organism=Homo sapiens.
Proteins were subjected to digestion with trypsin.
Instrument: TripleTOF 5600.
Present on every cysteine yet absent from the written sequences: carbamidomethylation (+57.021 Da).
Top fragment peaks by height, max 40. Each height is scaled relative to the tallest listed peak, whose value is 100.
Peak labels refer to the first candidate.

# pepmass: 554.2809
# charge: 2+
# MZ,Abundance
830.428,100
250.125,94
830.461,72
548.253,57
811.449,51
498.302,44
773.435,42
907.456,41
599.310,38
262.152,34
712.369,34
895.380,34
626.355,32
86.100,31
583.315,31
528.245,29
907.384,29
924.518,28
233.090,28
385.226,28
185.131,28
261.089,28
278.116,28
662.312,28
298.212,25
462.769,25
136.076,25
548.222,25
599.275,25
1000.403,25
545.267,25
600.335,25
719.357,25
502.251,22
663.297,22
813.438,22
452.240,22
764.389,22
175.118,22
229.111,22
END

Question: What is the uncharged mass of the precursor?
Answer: First m/z − 1.00728, then × 2: 1106.547 Da.

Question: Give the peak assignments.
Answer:
  385.226 y3 +HTK
  498.302 y4 +I
  626.355 y5 +Q
  773.435 y6 +F
  830.461 y7 +G
  278.116 b2 +NY
  813.438 y7-NH3
  261.089 b2-NH3
  250.125 a2
  545.267 parent-H2O^2
  136.076 imm(Y)

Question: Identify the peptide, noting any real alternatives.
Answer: NYGFQIHTK (near certain)

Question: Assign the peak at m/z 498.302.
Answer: The annotation at m/z 498.302 is y4, which stands for the last 4 residues (IHTK), charge 1+.

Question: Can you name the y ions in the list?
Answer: y3, y4, y5, y6 and y7.

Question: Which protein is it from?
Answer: TRIO and F-actin-binding protein (TRIOBP, Q9H2D6), residues 1853 to 1861 (not unique: other genes encoding it, 1).

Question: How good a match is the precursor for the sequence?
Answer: The expected m/z is 554.2827, making the error -3.3 ppm.